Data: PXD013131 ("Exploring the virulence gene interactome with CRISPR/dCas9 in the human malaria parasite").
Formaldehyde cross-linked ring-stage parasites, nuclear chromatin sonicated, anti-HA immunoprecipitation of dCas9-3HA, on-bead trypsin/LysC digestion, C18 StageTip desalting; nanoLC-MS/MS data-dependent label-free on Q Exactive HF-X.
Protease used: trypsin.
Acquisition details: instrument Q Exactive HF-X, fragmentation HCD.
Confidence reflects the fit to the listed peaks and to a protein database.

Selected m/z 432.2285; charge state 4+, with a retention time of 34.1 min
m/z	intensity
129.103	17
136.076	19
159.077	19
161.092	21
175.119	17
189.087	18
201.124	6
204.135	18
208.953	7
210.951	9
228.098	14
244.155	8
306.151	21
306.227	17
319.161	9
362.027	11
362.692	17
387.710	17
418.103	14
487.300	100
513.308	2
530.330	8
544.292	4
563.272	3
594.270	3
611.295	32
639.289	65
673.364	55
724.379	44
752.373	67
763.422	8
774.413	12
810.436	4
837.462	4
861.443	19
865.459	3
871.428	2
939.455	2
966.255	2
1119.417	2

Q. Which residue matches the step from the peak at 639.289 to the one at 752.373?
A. The difference is 113.084, which corresponds to leucine or isoleucine (L/I), residue mass 113.084.

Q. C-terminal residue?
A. Arginine [R].

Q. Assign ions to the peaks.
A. 175.119 -> y1, 487.300 -> y4, 244.155 -> y4^2, 673.364 -> y6, 774.413 -> y7, 387.710 -> y7^2, 861.443 -> y8, 639.289 -> b5, 752.373 -> b6, 865.459 -> b7, 611.295 -> b11-18^2, 724.379 -> a6, 837.462 -> a7, 159.077 -> int TG, 161.092 -> int ST-28, 189.087 -> int ST, 201.124 -> int IS, 136.076 -> imm(Y)

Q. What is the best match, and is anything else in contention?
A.
  FRDGYLISTGEPSKR (0.99)

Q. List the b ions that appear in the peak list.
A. b5, b6 and b7.

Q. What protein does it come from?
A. 40S ribosomal protein S3 (PF3D7_1465900, Q8IKH8), residues 153 to 167.

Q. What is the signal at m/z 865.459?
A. The signal at m/z 865.459 corresponds to b7, namely the first 7 residues (FRDGYLI), charge 1+.